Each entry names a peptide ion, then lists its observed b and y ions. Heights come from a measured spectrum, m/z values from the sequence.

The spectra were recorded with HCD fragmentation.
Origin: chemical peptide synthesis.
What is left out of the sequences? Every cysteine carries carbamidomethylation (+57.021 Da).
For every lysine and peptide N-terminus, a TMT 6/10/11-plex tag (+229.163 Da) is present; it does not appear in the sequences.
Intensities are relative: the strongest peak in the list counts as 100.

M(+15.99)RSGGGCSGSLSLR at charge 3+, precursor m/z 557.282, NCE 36
1) 1137.532,"12" = y12
2) 1050.500,"14" = y11
3) 993.478,"5" = y10
4) 936.457,"8" = y9
5) 879.435,"11" = y8
6) 748.363,"14" = b13++
7) 734.382,"5" = b5
8) 719.405,"68" = y7
9) 691.821,"45" = b12++
10) 648.305,"29" = b11++
11) 647.320,"49" = y13++
12) 632.373,"59" = y6
13) 591.763,"25" = b10++
14) 575.351,"21" = y5
15) 548.247,"7" = b9++
16) 519.737,"3" = b8++
17) 488.319,"16" = y4
18) 476.221,"4" = b7++
19) 440.221,"9" = y8++
20) 396.205,"4" = b6++
21) 377.206,"3" = b1
22) 375.235,"18" = y3
23) 360.206,"3" = y7++
24) 310.673,"1" = b3++
25) 288.203,"8" = y2
26) 267.157,"7" = b2++
27) 175.119,"100" = y1

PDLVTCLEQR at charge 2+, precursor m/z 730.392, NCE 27
1) 1285.666,"7" = b9
2) 1157.607,"47" = b8
3) 1133.562,"6" = y9
4) 1028.565,"13" = b7
5) 1018.535,"53" = y8
6) 915.481,"9" = b6
7) 905.451,"8" = y7
8) 806.383,"15" = y6
9) 755.450,"11" = b5
10) 705.335,"6" = y5
11) 654.402,"23" = b4
12) 555.334,"16" = b3
13) 442.250,"100" = b2
14) 303.178,"91" = y2
15) 175.119,"22" = y1

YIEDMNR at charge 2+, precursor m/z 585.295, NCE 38
1) 995.471,"15" = b6
2) 881.428,"14" = b5
3) 777.356,"16" = y6
4) 750.387,"100" = b4
5) 664.272,"8" = y5
6) 635.360,"18" = b3
7) 535.229,"17" = y4
8) 506.318,"19" = b2
9) 420.202,"100" = y3
10) 393.234,"31" = b1
11) 289.162,"4" = y2
12) 175.119,"52" = y1